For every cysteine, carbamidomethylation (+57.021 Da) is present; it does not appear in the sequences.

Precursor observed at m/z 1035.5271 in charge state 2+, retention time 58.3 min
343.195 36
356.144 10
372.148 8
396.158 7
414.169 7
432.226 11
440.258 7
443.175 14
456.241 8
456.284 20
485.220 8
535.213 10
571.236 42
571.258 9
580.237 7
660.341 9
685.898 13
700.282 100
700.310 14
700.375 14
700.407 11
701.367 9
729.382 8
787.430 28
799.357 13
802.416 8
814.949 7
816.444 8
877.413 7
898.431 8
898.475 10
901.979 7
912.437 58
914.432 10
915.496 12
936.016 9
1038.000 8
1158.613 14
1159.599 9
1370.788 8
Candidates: {"TIQLPFSQSGVLVEQSSSY": "99%"}
Modified residues: none; Elemental formula: C92H144N22O32; Theoretical neutral mass: 2069.0317 Da; Precursor mass error: +3.8 ppm; Cleavages seen: 11 of 18; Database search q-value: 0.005; Neutral mass: 2069.040 Da; Termini: one end was not made by the enzyme
Fragment assignments: b(3) at 343.195 | y(3) at 356.144 | y(4) at 443.175 | b(4) at 456.284 | y(5) at 571.236 | y(6) at 700.282 | b(6) at 700.407 | b(7) at 787.430 | y(7) at 799.357 | b(8)-NH3 at 898.475 | y(8) at 912.437 | b(8) at 915.496 | b(11) at 1158.613 | b(13) at 1370.788

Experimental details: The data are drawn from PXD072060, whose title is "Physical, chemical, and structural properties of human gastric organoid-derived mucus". Species listed for the study: Homo sapiens and Sus scrofa domesticus. The study tests whether human gastric organoids grown as monolayers at the air-liquid interface produce mucus (bioengineered gastric mucus) resembling native gastric mucus. Proteomics compares bioengineered mucus with native gastric mucus samples and a porcine gastric mucus/mucin sample. The digesting enzyme was trypsin. Analysis was carried out on Bruker Daltonics timsTOF series.